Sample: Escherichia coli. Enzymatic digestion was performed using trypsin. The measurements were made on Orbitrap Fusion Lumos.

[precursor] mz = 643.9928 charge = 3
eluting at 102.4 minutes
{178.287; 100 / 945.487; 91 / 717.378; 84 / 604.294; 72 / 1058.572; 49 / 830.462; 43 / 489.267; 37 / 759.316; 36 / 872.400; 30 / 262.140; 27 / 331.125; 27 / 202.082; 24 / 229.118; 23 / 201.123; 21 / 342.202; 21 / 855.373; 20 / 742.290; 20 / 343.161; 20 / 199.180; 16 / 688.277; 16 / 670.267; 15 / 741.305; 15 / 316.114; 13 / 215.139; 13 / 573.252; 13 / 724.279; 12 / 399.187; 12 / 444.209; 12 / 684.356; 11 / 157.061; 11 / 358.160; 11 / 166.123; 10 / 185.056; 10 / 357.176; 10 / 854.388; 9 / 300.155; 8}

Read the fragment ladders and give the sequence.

The uncharged mass of the precursor at m/z 643.9928 (3+) is 1928.957 Da.

The y series goes from the C-terminus, and its starting value is water plus a proton (19.018):
y2 262.140: +243.122 = a gap consistent with D + K, or R + S
y4 489.267: +227.127 = a gap consistent with A + R, or L/I + N, or Q + V
y5 604.294: +115.027 = D
y6 717.378: +113.084 = L/I
y7 830.462: +113.084 = L/I
y8 945.487: +115.025 = D
y9 1058.572: +113.085 = L/I
From: last y ion; to: whole peptide (MH+); difference: 871.39 = a stretch that the mass alone does not identify

b series from the N-terminal end, starting value H+ (1.007):
b2 202.082: +201.075 = a gap consistent with N + S
b3 331.125: +129.043 = E
b4 444.209: +113.084 = L/I
b5 573.252: +129.043 = E
b6 688.277: +115.025 = D
b7 759.316: +71.039 = A
b8 872.400: +113.084 = L/I

Sequence with mass gaps: (201.075 Da)ELEDALLDLLD(227.127 Da)(243.122 Da). Any L could be I.

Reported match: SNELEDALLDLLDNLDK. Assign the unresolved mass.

SN accounts for the 201.075 gap (calc. 201.075).
NL accounts for the 227.127 gap (calc. 227.127).
DK accounts for the 243.122 gap (calc. 243.122).
Peptide mass: 1928.958 Da (calculated).

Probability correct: 0.99
Annotated peaks:
y8 945.487
y6 717.378
y5 604.294
y9 1058.572
y7 830.462
y4 489.267
b7 759.316
b8 872.400
y2 262.140
b3 331.125
b2 202.082
int(LD) 229.118
int(LD-CO) 201.123
int(LLD) 342.202
b8-NH3 855.373
b7-NH3 742.290
int(LDN) 343.161
b6 688.277
b6-H2O 670.267
b7-H2O 741.305
int(EDA) 316.114
b5 573.252
b4 444.209
int(LED) 358.160
b2-NH3 185.056
int(NEL) 357.176
b8-H2O 854.388
int(DAL) 300.155